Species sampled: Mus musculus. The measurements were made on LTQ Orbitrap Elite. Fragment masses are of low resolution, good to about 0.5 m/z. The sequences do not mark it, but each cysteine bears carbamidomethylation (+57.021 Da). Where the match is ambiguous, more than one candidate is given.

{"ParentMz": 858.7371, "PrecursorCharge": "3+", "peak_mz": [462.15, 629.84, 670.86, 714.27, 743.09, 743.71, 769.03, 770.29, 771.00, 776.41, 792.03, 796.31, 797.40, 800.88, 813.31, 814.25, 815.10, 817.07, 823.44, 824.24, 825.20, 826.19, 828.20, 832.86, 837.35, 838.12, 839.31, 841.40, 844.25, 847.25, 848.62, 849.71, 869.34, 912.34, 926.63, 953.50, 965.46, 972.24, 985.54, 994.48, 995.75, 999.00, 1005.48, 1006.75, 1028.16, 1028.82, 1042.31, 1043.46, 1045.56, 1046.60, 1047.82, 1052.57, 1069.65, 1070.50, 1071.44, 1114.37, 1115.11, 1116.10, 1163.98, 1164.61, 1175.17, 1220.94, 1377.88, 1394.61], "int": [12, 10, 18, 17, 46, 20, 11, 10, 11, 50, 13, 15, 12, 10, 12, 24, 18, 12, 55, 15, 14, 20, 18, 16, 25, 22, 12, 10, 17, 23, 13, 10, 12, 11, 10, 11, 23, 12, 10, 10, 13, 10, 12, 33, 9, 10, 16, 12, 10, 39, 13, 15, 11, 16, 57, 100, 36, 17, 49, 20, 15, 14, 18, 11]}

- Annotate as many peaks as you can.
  {"926.63": "y15++", "1006.75": "y16++ +C", "1042.31": "y17++ +A", "1070.50": "y18++ +G", "714.27": "y18+++", "1114.37": "y19++ +S", "743.09": "y19+++", "1163.98": "y20++ +V", "776.41": "y20+++", "769.03": "b14++"}

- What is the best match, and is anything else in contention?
  TFVSGACDASIKLWDVRDSMCR
Chance of being right: 98%

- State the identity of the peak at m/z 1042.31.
  The peak at m/z 1042.31 comes from y17++, that is, the last 17 residues (ACDASIKLWDVRDSMCR), charge 2+.

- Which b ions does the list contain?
  b14.

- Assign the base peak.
  The annotation at m/z 1114.37 is y19++, which stands for the last 19 residues (SGACDASIKLWDVRDSMCR), charge 2+.

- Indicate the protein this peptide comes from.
  Guanine nucleotide-binding protein G(I)/G(S)/G(T) subunit beta-2 (Gnb2, P62880), residues 198 to 219.